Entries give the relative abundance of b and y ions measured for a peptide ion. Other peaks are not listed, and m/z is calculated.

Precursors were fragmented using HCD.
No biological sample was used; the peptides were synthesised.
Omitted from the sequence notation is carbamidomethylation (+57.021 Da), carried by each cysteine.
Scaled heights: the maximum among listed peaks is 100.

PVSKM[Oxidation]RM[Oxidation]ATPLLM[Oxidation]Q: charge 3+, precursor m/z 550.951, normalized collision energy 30
(147.076,77) y1 | (197.128,15) b2 | (284.160,5) b3 | (294.112,47) y2 | (407.196,4) y3 | (467.236,2) b8++
(517.760,13) b9++ | (566.286,7) b10++ | (617.333,3) y5 | (622.828,100) b11++ | (679.370,92) b12++ | (752.888,23) b13++
(1034.512,5) b9 | (1244.649,3) b11

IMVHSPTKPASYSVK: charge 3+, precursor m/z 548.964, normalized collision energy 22
(147.113,5) y1 | (245.132,26) b2 | (344.200,3) b3 | (376.203,47) y7++ | (440.250,4) y8++ | (447.747,15) b8++
(481.259,5) b4 | (496.277,3) y4 | (531.792,2) b10++ | (539.301,7) y10++ | (568.291,7) b5 | (582.817,16) y11++
(583.309,10) y5 | (651.346,37) y12++ | (654.346,3) y6 | (700.356,3) b13++ | (700.880,100) y13++ | (749.890,4) b14++
(751.398,33) y7 | (766.392,54) b7 | (894.487,15) b8 | (1077.594,4) y10

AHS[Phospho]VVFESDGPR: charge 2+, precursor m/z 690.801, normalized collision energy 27
(175.119,10) y1 | (209.103,100) b2 | (329.193,70) y3 | (376.102,12) b3 | (531.252,19) y5 | (574.238,23) b5
(655.282,33) y11++ | (660.295,25) y6 | (807.363,75) y7 | (906.432,66) y8 | (1005.500,52) y9 | (1052.408,10) b9
(1172.498,59) y10

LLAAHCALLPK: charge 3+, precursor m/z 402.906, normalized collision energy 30
(147.113,21) y1 | (227.175,9) b2 | (244.166,100) y2 | (357.250,9) y3 | (419.734,46) y7++ | (455.252,17) y8++
(490.771,25) y9++ | (541.371,5) y5 | (547.313,13) y10++ | (666.339,9) b6 | (701.401,18) y6 | (737.376,39) b7
(838.460,7) y7 | (850.460,12) b8 | (909.497,4) y8

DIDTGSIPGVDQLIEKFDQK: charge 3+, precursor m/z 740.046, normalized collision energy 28
(147.113,2) y1 | (229.118,26) b2 | (275.171,11) y2 | (344.145,13) b3 | (390.198,2) y3 | (445.193,8) b4
(502.214,2) b5 | (537.267,3) y4 | (589.246,3) b6 | (632.333,1) y10++ | (665.362,4) y5 | (702.330,2) b7
(710.378,3) y12++ | (758.904,100) y13++ | (794.404,4) y6 | (815.446,12) y14++ | (858.962,8) y15++ | (887.473,26) y16++
(907.488,3) y7 | (937.997,18) y17++ | (995.510,37) y18++ | (1020.572,2) y8 | (1148.631,3) y9 | (1263.658,3) y10
(1516.801,8) y13

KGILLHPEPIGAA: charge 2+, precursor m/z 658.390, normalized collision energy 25
(161.092,6) y2 | (186.124,2) b2 | (218.114,6) y3 | (299.208,6) b3 | (331.198,2) y4 | (412.292,7) b4
(428.250,57) y5 | (444.769,25) b8++ | (493.295,32) b9++ | (525.376,19) b5 | (549.837,62) b10++ | (578.348,48) b11++
(613.866,100) b12++ | (654.346,36) y7 | (662.435,62) b6 | (759.488,2) b7 | (791.405,15) y8 | (888.530,55) b8
(904.489,5) y9 | (985.583,2) b9 | (1017.573,5) y10 | (1098.667,12) b10 | (1130.657,2) y11 | (1155.688,6) b11
(1187.678,9) y12

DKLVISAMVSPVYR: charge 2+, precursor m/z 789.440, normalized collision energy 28
(175.119,5) y1 | (244.129,23) b2 | (338.182,2) y2 | (357.213,31) b3 | (426.226,2) y7++ | (456.282,52) b4
(534.303,14) y4 | (569.366,32) b5 | (621.336,29) y5 | (656.398,7) b6 | (720.404,23) y6 | (727.435,9) b7
(731.926,6) y13++ | (851.444,32) y7 | (858.475,8) b8 | (922.482,32) y8 | (957.544,9) b9 | (1009.514,100) y9
(1044.576,4) b10 | (1122.598,88) y10 | (1221.666,42) y11 | (1334.750,18) y12

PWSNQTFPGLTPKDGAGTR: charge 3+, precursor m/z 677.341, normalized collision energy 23
(284.139,43) b2 | (401.214,14) y8++ | (585.317,29) y12++ | (658.852,14) y13++ | (709.375,29) y14++ | (801.421,29) y8
(830.426,14) y16++ | (873.942,100) y17++ | (966.982,14) y18++

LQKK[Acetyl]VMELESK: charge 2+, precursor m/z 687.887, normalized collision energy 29
(147.113,19) y1 | (234.145,50) y2 | (242.150,52) b2 | (363.187,13) y3 | (370.245,3) b3 | (476.271,18) y4
(540.350,26) b4 | (567.315,100) y9++ | (605.314,13) y5 | (631.345,15) y10++ | (639.419,13) b5 | (736.355,34) y6
(770.459,3) b6 | (835.423,52) y7 | (899.502,11) b7 | (1005.529,68) y8 | (1012.586,3) b8 | (1133.623,77) y9
(1141.629,12) b9 | (1228.661,3) b10

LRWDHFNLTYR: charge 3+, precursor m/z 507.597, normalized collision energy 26
(175.119,9) y1 | (338.182,6) y2 | (354.682,70) b5++ | (407.216,16) y6++ | (428.217,42) b6++ | (439.230,33) y3
(475.746,15) y7++ | (485.238,71) b7++ | (541.780,16) b8++ | (552.314,48) y4 | (571.299,24) b4 | (592.304,5) b9++
(626.299,6) y9++ | (666.357,100) y5 | (704.349,2) y10++ | (708.358,66) b5 | (813.425,30) y6 | (855.426,2) b6

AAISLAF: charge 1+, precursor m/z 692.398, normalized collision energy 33
(143.081,16) b2 | (166.086,12) y1 | (237.123,43) y2 | (256.166,31) b3 | (343.198,100) b4 | (350.207,4) y3
(437.239,4) y4 | (456.282,20) b5 | (527.319,8) b6